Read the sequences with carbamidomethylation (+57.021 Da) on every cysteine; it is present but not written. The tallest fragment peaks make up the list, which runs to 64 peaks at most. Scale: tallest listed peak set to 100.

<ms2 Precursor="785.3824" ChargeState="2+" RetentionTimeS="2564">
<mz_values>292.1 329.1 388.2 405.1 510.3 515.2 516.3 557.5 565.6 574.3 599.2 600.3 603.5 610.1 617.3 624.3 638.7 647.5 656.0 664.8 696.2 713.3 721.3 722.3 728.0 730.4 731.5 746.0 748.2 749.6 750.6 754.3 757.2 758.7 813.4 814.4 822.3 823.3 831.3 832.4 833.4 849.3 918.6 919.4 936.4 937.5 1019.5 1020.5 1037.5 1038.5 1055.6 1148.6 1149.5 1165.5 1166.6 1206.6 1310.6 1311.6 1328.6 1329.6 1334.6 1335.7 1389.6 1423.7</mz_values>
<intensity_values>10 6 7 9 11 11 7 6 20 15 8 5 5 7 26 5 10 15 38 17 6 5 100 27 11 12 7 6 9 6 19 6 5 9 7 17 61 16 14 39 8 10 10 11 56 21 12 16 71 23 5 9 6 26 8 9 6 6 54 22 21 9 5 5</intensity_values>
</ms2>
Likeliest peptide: QIYQTNTPNYEAK (99%)
Modifications: none
Elemental formula: C69H104N18O24
Theoretical neutral mass: 1568.7471 Da
Error: +2.0 ppm
Matched intensity: 77%
Cleavages seen: 8 of 12
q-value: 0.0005
Protein match: Isoleucine--tRNA ligase (ileS, Q602B7)
Observed mass: 1568.750 Da
Order not shown by the fragments: Q1-I2, Y10-K13
Identified fragments: {"329.1": "y3-H2O", "388.2": "b3-NH3", "405.1": "b3", "510.3": "y4", "515.2": "b4-H2O", "574.3": "y10-H2O^2+", "617.3": "b5-NH3", "624.3": "y5", "656.0": "y11-H2O^2+", "664.8": "y11^2+", "721.3": "y6", "722.3": "y6 isotope", "748.2": "b6", "822.3": "y7", "823.3": "y7 isotope", "831.3": "b7-H2O", "832.4": "b7-NH3", "833.4": "b7-NH3 isotope", "849.3": "b7", "919.4": "y8-NH3", "936.4": "y8", "937.5": "y8 isotope", "1019.5": "y9-H2O", "1020.5": "y9-NH3", "1037.5": "y9", "1038.5": "y9 isotope", "1148.6": "y10-NH3", "1149.5": "y10-NH3 isotope", "1165.5": "y10", "1166.6": "y10 isotope", "1206.6": "b10-NH3", "1310.6": "y11-H2O", "1328.6": "y11", "1329.6": "y11 isotope", "1334.6": "b11-H2O", "1335.7": "b11-H2O isotope"}

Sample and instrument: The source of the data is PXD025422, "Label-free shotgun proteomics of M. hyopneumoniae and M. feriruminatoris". The study's record names Mesomycoplasma hyopneumoniae 232 and Mycoplasma feriruminatoris. Whole-proteome label-free shotgun comparison of a slow-growing mycoplasma (M. hyopneumoniae) and a fast-growing one (M. feriruminatoris) to study proteome features linked to growth rate. Cells of each species were grown in their own medium, lysed with urea or SDS buffer, with two biological replicates per condition and species. Conditions of this sample: strain: 232; material: cells; medium: Hayflick medium without glucose with 0.5% sodium pyruvate; time: 48 h growth. Cleavage enzyme: trypsin. Mass spectrometer LTQ Orbitrap Velos, fragmentation CID. Expect fragment mass errors of up to 0.5 m/z.